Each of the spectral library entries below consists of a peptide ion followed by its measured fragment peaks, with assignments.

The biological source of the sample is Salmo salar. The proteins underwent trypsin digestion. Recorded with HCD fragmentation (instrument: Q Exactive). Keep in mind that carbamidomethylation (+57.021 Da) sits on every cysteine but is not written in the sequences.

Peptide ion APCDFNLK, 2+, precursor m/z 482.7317
102.055(8%)
104.053(7%)
115.087(11%)
120.081(16%) <Imm-F>
129.102(57%) <y(1)-H2O>
130.050(11%)
130.086(20%) <y(1)-NH3>
133.043(11%) <Imm-C(cam)>
136.076(7%)
141.102(38%) <a(2)>
143.118(15%)
147.113(37%) <y(1)>
157.061(6%)
158.092(10%)
169.097(13%) <b(2)>
169.134(7%)
175.072(24%)
175.119(40%)
185.056(48%)
187.107(6%)
199.181(13%)
200.140(8%)
201.123(8%)
203.066(14%)
228.098(6%)
229.119(7%)
230.096(14%)
256.093(39%)
258.092(16%)
260.197(12%) <y(2)>
262.119(7%)
274.103(15%)
276.066(8%)
286.139(7%)
306.160(24%)
357.213(6%) <y(3)-NH3>
361.220(8%)
373.117(11%) <internal-PCD>
374.241(9%) <y(3)>
430.683(10%)
435.203(15%)
442.270(9%)
447.214(100%) <y(7) 2+>
452.697(7%)
474.304(21%)
475.308(25%)
520.180(6%)
521.308(15%) <y(4)>
537.175(8%) <internal-CDFN>
539.317(11%)
546.233(6%)
564.244(30%)
589.330(29%)
590.334(39%)
623.262(7%)
634.227(9%) <internal-PCDFN>
636.334(20%) <y(5)>
638.391(12%)
663.313(26%)
688.393(12%)
689.402(24%)
736.344(7%)
760.437(14%)
796.367(54%) <y(6)>
Chance of being right: 99%

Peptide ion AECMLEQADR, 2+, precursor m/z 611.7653
101.108(12%)
102.056(24%) <Imm-E>
116.017(8%)
120.081(26%)
129.066(7%)
129.103(59%)
130.087(17%)
133.043(100%) <Imm-C(cam)>
136.076(17%)
147.113(34%)
155.082(28%)
158.093(6%) <y(1)-NH3>
171.113(5%)
173.093(74%) <a(2)>
173.107(6%)
175.119(67%) <y(1)>
197.129(8%)
201.070(5%)
201.087(41%) <b(2)>
207.114(5%)
215.139(9%) <internal-LE-CO>
216.081(49%)
218.113(6%)
226.156(19%)
243.135(8%) <internal-LE>
248.071(5%)
264.083(29%) <internal-CM-CO>
265.164(6%)
270.109(22%)
272.071(7%) <internal-EC-H2O>
284.124(13%)
290.081(9%) <internal-EC>
290.146(10%) <y(2)>
292.079(29%) <internal-CM>
307.143(16%)
355.071(9%)
361.119(61%) <b(3)>
361.183(21%) <y(3)>
379.720(7%)
394.173(12%)
401.150(5%)
403.110(8%)
405.164(13%) <internal-CML>
442.231(12%) <internal-LEQA>
471.230(6%) <y(4)-H2O>
472.215(8%) <y(4)-NH3>
489.243(41%) <y(4)>
502.720(6%) <y(8)-H2O 2+>
546.777(12%)
547.276(22%)
594.291(11%)
600.274(12%) <y(5)-H2O>
601.818(10%)
602.315(23%)
618.286(72%) <y(5)>
731.369(84%) <y(6)>
810.430(6%)
862.412(46%) <y(7)>
914.497(5%)
995.496(13%)
996.484(8%)
1022.438(30%) <y(8)>
1092.543(26%)
1094.532(6%)
Chance of being right: 99%

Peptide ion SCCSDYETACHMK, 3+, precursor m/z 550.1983
102.055(36%) <Imm-E>
105.066(98%)
110.071(20%) <Imm-H>
111.055(5%)
116.016(9%)
129.102(17%) <y(1)-H2O>
130.086(12%) <y(1)-NH3>
131.081(18%)
133.043(56%) <Imm-C(cam)>
136.075(100%) <Imm-Y>
145.097(7%) <internal-TA-CO>
147.112(18%) <y(1)>
157.060(17%)
161.038(6%)
173.091(5%) <internal-TA>
175.053(6%)
178.064(12%)
179.048(8%)
196.006(10%)
203.048(4%)
213.032(23%)
220.074(19%) <a(2)>
230.059(6%) <b(2)-H2O>
231.043(5%)
242.150(6%)
248.069(48%) <b(2)>
251.102(7%)
265.118(5%) <internal-YE-CO>
269.105(14%) <internal-HM>
278.153(18%) <y(2)>
293.112(10%) <internal-YE>
298.096(14%) <internal-CH>
310.087(9%)
317.090(11%)
321.068(6%) <internal-CC>
323.643(5%) <y(5) 2+>
345.085(17%) <internal-CSD-H2O>
363.095(38%) <internal-CSD>
369.132(7%) <internal-ACH>
374.166(5%) <y(6) 2+>
386.112(5%)
408.101(8%) <b(3)>
415.211(23%) <y(3)>
429.133(8%) <internal-CHM>
429.682(6%) <y(7)-H2O 2+>
470.181(8%) <internal-TACH>
498.163(5%)
520.221(4%) <y(8) 2+>
523.126(7%) <internal-CCSD>
575.242(24%) <y(4)>
577.730(5%) <y(9) 2+>
592.146(4%) <b(5)-H2O>
601.219(7%)
610.157(13%) <b(5)>
646.280(27%) <y(5)>
692.748(5%) <y(11)-NH3 2+>
747.325(44%) <y(6)>
749.321(5%)
858.367(11%)
876.371(17%) <y(7)>
877.359(5%)
1039.425(6%) <y(8)>
1040.442(5%)
1154.451(7%) <y(9)>
Chance of being right: 99%

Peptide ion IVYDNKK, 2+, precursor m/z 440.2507
110.072(9%)
112.086(3%)
129.102(28%) <y(1)-H2O>
130.087(3%) <y(1)-NH3>
136.076(18%) <Imm-Y>
147.113(7%) <y(1)>
175.119(8%)
181.706(2%)
185.165(100%) <a(2)>
209.092(4%)
213.160(17%) <b(2)>
220.848(3%)
222.318(2%)
226.119(17%)
235.142(3%)
243.145(15%) <internal-NK>
259.145(3%)
275.208(9%) <y(2)>
279.099(6%) <internal-YD>
323.135(8%)
329.160(3%)
329.365(3%)
334.175(5%) <y(5) 2+>
341.145(3%)
358.176(3%) <internal-DNK>
369.938(3%)
383.709(5%) <y(6) 2+>
389.252(18%) <y(3)>
390.249(3%)
393.140(3%) <internal-YDN>
405.227(5%)
470.497(3%)
486.199(5%)
504.214(4%)
504.279(7%) <y(4)>
520.256(7%)
521.240(5%) <internal-YDNK>
539.250(3%)
587.406(3%)
601.578(3%)
667.341(58%) <y(5)>
766.415(15%) <y(6)>
Chance of being right: 99%